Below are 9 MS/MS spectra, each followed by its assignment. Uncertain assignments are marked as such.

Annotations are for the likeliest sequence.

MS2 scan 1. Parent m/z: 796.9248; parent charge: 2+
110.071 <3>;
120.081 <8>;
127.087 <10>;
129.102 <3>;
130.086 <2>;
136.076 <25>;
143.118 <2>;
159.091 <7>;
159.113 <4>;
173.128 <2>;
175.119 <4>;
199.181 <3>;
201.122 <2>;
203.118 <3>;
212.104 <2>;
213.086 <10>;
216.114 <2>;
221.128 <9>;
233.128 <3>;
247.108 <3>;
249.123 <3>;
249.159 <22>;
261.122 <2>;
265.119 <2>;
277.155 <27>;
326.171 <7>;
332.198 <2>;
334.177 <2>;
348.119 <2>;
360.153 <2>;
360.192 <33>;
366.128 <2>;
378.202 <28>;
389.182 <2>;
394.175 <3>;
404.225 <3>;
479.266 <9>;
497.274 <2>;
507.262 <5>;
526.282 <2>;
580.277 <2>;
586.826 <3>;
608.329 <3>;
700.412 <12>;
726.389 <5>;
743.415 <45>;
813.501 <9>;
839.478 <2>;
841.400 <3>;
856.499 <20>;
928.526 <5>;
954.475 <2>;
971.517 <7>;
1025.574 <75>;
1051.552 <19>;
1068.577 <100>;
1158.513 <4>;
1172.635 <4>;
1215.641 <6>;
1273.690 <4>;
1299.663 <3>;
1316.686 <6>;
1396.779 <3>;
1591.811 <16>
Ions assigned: y1 = 175.119, y3 = 404.225, y6 = 743.415, y7 = 856.499, y8 = 971.517, y9 = 1068.577, y10 = 1215.641, y10²⁺ = 608.329, y11 = 1316.686, b2 = 277.155, b3 = 378.202, y6-NH3 = 726.389, y7-NH3 = 839.478, y9-NH3 = 1051.552, y9-NH3²⁺ = 526.282, y11-NH3 = 1299.663, b3-H2O = 360.192, b4-H2O = 507.262, a2 = 249.159, int. PD = 213.086, int. TF-CO = 221.128, int. YT-H2O = 247.108, int. TF = 249.123, int. YT = 265.119, int. PDL = 326.171, int. FPD = 360.153, immonium F = 120.081, immonium Y = 136.076
Candidate peptides:
- LYTFPDLPAK[+43.0058]TQR | 90%
Error: -0.5 ppm
Share of listed intensity explained: 65%
Backbone bonds with an ion: 8 of 12

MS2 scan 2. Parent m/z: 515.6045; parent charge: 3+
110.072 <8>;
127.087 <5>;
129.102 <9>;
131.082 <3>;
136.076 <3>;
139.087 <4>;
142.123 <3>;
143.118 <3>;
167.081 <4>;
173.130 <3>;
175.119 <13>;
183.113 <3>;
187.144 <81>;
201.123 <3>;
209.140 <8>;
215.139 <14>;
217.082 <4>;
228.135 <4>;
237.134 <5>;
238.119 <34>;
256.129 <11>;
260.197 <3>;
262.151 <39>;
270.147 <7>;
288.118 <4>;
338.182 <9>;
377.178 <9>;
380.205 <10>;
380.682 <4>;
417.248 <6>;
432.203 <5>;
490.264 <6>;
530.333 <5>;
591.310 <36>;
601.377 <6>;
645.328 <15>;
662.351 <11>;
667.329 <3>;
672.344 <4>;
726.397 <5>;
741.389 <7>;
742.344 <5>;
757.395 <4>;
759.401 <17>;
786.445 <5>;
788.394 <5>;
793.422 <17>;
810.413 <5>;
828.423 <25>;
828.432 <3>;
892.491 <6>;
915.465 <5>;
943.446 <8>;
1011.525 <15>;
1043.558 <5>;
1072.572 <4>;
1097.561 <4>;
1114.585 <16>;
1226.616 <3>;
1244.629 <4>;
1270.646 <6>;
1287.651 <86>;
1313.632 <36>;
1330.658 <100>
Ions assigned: y1 = 175.119, y3 = 432.203, y5 = 645.328, y8 = 1043.558, y9 = 1114.585, y11 = 1330.658, b2 = 215.139, b7 = 786.445, y6-NH3 = 742.344, y9-NH3 = 1097.561, y10-NH3 = 1226.616, y11-NH3 = 1313.632, a2 = 187.144, int. SEA = 288.118
Candidate peptides:
- TISEALK[+43.0058]NGRPC[+57.0215]R | 85%
Error: +1.8 ppm
Share of listed intensity explained: 38%
Backbone bonds with an ion: 7 of 12

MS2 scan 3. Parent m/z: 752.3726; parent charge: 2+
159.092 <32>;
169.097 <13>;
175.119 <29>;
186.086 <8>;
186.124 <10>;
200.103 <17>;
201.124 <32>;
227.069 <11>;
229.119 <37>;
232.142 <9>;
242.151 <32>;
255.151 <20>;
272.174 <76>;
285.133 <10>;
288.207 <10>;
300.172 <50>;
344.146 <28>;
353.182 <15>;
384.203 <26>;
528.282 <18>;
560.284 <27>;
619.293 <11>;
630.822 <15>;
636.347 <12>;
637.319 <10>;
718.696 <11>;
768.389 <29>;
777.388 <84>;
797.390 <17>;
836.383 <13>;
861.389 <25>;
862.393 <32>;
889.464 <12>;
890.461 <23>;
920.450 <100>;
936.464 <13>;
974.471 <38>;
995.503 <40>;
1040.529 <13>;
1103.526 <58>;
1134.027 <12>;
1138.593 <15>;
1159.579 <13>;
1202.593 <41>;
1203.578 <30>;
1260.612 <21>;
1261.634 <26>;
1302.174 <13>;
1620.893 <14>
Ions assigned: y1 = 175.119, y2 = 272.174, y5 = 619.293, y7 = 861.389, y8 = 974.471, y9 = 1103.526, y10 = 1202.593, b2 = 300.172, b4 = 528.282, y7-CH4SO = 797.390, y10-CH4SO = 1138.593, b8-NH3 = 995.503, immonium W = 159.092, y7 13C = 862.393
Candidate peptides:
- WLVELNQEAM[+15.9949]PR with an M+2 precursor | 90%
Share of listed intensity explained: 38%
Backbone bonds with an ion: 7 of 11

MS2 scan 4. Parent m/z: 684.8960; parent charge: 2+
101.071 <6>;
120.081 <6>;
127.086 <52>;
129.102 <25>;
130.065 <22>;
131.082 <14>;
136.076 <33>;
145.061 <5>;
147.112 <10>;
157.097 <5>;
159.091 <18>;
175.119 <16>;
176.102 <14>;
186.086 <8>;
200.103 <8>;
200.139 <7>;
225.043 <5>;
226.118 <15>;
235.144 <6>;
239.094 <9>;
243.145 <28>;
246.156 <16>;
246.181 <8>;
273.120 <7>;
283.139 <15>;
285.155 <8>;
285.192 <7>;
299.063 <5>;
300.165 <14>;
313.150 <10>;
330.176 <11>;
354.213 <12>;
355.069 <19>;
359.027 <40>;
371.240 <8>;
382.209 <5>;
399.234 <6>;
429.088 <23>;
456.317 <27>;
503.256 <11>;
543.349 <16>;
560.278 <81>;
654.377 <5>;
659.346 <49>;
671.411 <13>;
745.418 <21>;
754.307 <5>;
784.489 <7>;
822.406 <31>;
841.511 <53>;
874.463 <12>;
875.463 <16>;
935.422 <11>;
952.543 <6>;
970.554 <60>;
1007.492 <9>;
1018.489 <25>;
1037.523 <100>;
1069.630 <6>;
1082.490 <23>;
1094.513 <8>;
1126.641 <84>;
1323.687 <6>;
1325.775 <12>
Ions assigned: y1 = 147.112, y2 = 246.181, y4 = 456.317, y5 = 543.349, y6 = 671.411, y7 = 784.489, y8 = 841.511, y9 = 970.554, y10 = 1069.630, y11 = 1126.641, b2 = 243.145, b3 = 300.165, b4 = 399.234, y1-H2O = 129.102, y6-NH3 = 654.377, y9-H2O = 952.543, b2-NH3 = 226.118, b3-NH3 = 283.139, b4-NH3 = 382.209, a4 = 371.240, int. QSP = 313.150, immonium Q = 101.071
Candidate peptides:
- AK[+43.0058]GVEGLQSPIVK | 90%
Error: +0.1 ppm
Share of listed intensity explained: 35%
Backbone bonds with an ion: 10 of 12

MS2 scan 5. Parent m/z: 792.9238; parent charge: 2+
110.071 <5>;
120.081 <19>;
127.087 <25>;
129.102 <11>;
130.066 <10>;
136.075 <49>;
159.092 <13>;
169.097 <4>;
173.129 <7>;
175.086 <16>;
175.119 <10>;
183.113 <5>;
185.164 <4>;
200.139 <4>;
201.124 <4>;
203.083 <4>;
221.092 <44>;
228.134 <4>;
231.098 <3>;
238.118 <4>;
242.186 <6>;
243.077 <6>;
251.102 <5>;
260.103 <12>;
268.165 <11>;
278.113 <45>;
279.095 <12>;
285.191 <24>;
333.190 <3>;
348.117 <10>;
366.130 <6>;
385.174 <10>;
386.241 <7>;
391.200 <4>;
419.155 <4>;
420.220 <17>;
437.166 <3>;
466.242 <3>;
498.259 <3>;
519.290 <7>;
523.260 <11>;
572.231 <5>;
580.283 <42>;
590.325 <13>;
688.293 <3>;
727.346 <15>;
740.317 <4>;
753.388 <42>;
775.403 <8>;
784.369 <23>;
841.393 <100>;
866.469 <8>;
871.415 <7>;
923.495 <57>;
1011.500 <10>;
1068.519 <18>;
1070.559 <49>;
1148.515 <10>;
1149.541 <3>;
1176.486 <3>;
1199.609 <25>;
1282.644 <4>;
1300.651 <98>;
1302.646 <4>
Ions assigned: y1 = 175.119, y3 = 333.190, y4 = 420.220, y5 = 519.290, y6 = 590.325, y7 = 753.388, y8 = 866.469, y9 = 923.495, y10 = 1070.559, y11 = 1199.609, y12 = 1300.651, b2 = 285.191, b3 = 386.241, b8²⁺ = 498.259, y12-H2O = 1282.644, b2-NH3 = 268.165, int. TE = 231.098, immonium F = 120.081, immonium Y = 136.075
Candidate peptides:
- LK[+43.0058]TEFGIYAVSTGR | 90%
Error: +1.4 ppm
Share of listed intensity explained: 45%
Backbone bonds with an ion: 11 of 13

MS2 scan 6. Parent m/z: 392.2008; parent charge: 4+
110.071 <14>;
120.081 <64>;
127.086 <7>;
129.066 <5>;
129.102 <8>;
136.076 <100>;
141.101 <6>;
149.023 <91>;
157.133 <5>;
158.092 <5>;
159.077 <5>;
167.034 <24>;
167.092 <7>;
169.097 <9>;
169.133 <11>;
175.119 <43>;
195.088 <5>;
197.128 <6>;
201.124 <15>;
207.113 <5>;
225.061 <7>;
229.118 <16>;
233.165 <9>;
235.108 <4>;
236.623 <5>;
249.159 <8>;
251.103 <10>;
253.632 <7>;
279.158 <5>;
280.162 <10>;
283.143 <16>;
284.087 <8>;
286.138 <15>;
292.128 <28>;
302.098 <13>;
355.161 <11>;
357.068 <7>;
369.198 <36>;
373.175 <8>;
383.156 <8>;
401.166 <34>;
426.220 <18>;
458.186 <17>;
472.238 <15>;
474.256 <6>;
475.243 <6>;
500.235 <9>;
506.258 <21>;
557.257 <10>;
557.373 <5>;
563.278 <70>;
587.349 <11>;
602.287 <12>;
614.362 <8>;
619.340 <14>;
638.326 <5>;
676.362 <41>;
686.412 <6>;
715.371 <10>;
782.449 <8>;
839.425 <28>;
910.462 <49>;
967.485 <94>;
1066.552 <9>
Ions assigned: y1 = 175.119, y2 = 369.198, y3 = 426.220, y4 = 563.278, y5 = 676.362, y6 = 839.425, y7 = 910.462, y8 = 967.485, y9 = 1066.552, b2 = 229.118, b3 = 286.138, b4 = 401.166, b5 = 500.235, y1-NH3 = 158.092, b4-H2O = 383.156, a2 = 201.124, a5 = 472.238, int. GA = 129.066, int. HG-CO = 167.092, int. HG = 195.088, int. AY-CO = 207.113, int. AY = 235.108, int. EGD-H2O = 284.087, int. GAY = 292.128, int. EGD = 302.098, immonium H = 110.071, immonium Y = 136.076
Candidate peptides:
- VEGDVVGAYLHGH[+57.0215]R | 70%

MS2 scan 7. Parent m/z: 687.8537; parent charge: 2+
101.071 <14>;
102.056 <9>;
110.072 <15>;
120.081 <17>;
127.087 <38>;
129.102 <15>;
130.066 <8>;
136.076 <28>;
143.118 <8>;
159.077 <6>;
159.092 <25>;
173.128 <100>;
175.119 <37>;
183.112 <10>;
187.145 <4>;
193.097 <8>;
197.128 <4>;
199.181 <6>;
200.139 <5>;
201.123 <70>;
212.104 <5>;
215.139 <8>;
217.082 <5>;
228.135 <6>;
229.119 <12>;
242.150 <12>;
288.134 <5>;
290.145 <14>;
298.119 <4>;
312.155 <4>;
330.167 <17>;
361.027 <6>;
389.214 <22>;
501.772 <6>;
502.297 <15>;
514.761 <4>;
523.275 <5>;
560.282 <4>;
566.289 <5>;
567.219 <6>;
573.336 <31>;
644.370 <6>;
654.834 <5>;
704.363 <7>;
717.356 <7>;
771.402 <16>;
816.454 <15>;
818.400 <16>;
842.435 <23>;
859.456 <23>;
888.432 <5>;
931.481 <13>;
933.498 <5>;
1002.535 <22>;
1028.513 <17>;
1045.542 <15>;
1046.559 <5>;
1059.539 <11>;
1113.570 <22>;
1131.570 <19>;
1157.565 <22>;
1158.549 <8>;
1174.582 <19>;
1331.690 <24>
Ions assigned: y1 = 175.119, y2 = 290.145, y3 = 389.214, y4 = 502.297, y5 = 573.336, y7 = 859.456, y8 = 1045.542, y8²⁺ = 523.275, y9 = 1174.582, b2 = 201.123, b3 = 330.167, y7-NH3 = 842.435, y8-NH3 = 1028.513, y8-NH3²⁺ = 514.761, y9-NH3 = 1157.565, b2-H2O = 183.112, b3-H2O = 312.155, a2 = 173.128, int. VE = 229.119, immonium E = 102.056, immonium W = 159.092
Candidate peptides:
- TVEWK[+43.0058]DAIVDR | 85%
Error: -0.8 ppm
Share of listed intensity explained: 52%
Backbone bonds with an ion: 8 of 10

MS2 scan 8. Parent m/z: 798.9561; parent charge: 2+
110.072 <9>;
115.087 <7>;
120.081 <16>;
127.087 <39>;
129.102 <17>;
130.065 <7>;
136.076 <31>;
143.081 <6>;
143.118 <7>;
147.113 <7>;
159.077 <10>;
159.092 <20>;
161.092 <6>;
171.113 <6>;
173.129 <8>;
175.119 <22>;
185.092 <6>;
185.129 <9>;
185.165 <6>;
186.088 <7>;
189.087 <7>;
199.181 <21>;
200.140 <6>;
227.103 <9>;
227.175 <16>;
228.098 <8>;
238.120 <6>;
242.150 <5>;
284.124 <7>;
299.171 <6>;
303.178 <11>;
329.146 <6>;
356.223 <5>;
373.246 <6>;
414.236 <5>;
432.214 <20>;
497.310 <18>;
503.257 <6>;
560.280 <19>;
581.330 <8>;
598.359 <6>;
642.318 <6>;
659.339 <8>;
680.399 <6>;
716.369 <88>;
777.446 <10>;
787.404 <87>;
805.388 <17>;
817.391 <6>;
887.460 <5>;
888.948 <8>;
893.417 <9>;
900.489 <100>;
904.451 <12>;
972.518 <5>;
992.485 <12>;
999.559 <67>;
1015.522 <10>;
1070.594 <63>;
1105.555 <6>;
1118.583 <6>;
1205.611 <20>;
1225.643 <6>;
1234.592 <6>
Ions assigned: y1 = 175.119, y2 = 303.178, y4 = 560.280, y6 = 716.369, y7 = 787.404, y8 = 900.489, y9 = 999.559, y10 = 1070.594, b2 = 227.175, b5 = 598.359, y5-NH3 = 642.318, b5-NH3 = 581.330, b6-NH3 = 680.399, a2 = 199.181, int. AV-CO = 143.118, int. AV = 171.113, int. LA = 185.129, int. LAG = 242.150, int. LEK[+43.0058] = 414.236
Candidate peptides:
- LLEK[+43.0058]AVLAGVQEQR | 90%
Error: -1.2 ppm
Share of listed intensity explained: 55%
Backbone bonds with an ion: 9 of 13

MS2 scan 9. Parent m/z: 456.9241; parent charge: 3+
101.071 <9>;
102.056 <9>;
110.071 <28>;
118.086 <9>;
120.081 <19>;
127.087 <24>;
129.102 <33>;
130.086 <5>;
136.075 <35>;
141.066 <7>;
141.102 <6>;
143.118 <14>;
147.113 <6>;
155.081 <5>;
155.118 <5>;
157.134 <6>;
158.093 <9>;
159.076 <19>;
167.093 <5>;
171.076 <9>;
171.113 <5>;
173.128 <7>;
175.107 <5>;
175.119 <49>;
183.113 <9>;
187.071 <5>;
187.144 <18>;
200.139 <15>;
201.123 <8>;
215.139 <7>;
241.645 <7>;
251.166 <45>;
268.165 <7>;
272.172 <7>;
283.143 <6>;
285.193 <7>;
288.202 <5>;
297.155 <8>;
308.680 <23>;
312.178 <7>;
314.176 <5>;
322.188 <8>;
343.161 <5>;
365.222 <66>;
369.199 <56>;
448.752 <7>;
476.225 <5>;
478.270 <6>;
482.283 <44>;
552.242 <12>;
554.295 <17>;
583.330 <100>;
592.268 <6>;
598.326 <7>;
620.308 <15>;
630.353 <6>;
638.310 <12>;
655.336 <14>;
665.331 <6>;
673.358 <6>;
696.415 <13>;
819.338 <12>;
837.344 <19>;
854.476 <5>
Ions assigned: y1 = 175.119, y2 = 312.178, y3 = 369.199, y4 = 482.283, y4²⁺ = 241.645, y5 = 583.330, y6 = 696.415, y9²⁺ = 478.270, b2 = 285.193, b6 = 673.358, y1-NH3 = 158.093, y11-NH3²⁺ = 598.326, b2-NH3 = 268.165, b5-H2O = 554.295, b6-H2O = 655.336, a1 = 129.102, int. TG-H2O = 141.066, int. LG-CO = 143.118, int. TG = 159.076, int. LG = 171.113, int. TI-CO = 187.144, int. TI = 215.139, immonium E = 102.056, immonium H = 110.071
Candidate peptides:
- [+43.0058]-IKETGTITLGHR | 60%
- IK[+43.0058]ETGTITLGHR | 30%

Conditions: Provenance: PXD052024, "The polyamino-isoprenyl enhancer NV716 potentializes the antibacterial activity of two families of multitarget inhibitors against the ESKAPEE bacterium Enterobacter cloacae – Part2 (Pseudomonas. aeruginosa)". In terms of species, the sample is from Pseudomonas aeruginosa BWHPSA046. Lysate (1 mg/mL) incubated with CyC32yne 200 µM or DMSO overnight; click reaction with desthiobiotin-PEG3-azide; acetone precipitation; streptavidin enrichment; in-gel trypsin digestion; nanoLC-MS/MS on Q Exactive Plus (HCD). The protein sample was treated with trypsin for digestion. Note that the instrument was Q Exactive Plus. Processing: isotope clusters collapsed and converted to charge 1; other peaks left as measured.